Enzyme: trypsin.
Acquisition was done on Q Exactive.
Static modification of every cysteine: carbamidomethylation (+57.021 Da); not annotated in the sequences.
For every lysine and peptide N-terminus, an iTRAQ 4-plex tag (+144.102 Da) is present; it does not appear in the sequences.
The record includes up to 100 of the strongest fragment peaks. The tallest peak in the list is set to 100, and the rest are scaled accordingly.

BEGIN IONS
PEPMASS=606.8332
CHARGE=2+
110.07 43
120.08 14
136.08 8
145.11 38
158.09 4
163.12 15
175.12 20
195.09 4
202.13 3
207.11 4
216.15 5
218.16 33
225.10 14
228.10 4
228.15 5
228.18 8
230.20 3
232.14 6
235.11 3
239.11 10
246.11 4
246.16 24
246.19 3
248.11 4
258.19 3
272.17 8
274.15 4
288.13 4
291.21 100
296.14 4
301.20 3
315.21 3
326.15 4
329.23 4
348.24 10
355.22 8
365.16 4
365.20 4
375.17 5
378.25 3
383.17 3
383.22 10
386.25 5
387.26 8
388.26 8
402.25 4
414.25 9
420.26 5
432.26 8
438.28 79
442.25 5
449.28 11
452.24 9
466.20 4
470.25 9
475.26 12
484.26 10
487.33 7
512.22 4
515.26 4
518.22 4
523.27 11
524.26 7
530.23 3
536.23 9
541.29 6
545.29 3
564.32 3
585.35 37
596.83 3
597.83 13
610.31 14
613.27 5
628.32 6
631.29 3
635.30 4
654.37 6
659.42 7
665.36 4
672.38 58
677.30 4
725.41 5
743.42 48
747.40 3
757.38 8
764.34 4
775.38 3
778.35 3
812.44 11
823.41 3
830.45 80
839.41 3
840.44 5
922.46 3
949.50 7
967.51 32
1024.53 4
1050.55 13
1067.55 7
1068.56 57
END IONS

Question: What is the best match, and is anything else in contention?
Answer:
1. THSASFFK, confident

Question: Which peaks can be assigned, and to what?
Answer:
  291.21 y_1
  438.28 y_2
  585.35 y_3
  672.38 y_4
  743.42 y_5
  830.45 y_6
  967.51 y_7
  484.26 y_7^2
  246.16 b_1
  383.22 b_2
  470.25 b_3
  541.29 b_4
  628.32 b_5
  775.38 b_6
  922.46 b_7
  654.37 y_4-H2O
  725.41 y_5-H2O
  812.44 y_6-H2O
  949.50 y_7-H2O
  475.26 y_7-H2O^2
  365.20 b_2-H2O
  452.24 b_3-H2O
  523.27 b_4-H2O
  610.31 b_5-H2O
  757.38 b_6-H2O
  218.16 a_1
  355.22 a_2
  442.25 a_3
  747.40 a_6
  597.83 p-H2O^2
  207.11 internal SF-CO
  225.10 internal HS
  228.10 internal SAS-H2O
  235.11 internal SF
  246.11 internal SAS
  296.14 internal HSA
  383.17 internal HSAS
  110.07 immonium H
  120.08 immonium F
  145.11 whole tag

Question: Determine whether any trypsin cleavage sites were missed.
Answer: Zero.

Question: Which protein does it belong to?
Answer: D-dopachrome decarboxylase (Ddt, O35215), residues 76 to 83; the same sequence is also encoded elsewhere (other genes: 1).

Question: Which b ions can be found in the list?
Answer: b1, b2, b3, b4, b5, b6 and b7.

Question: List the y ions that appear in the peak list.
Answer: y1, y2, y3, y4, y5, y6 and y7.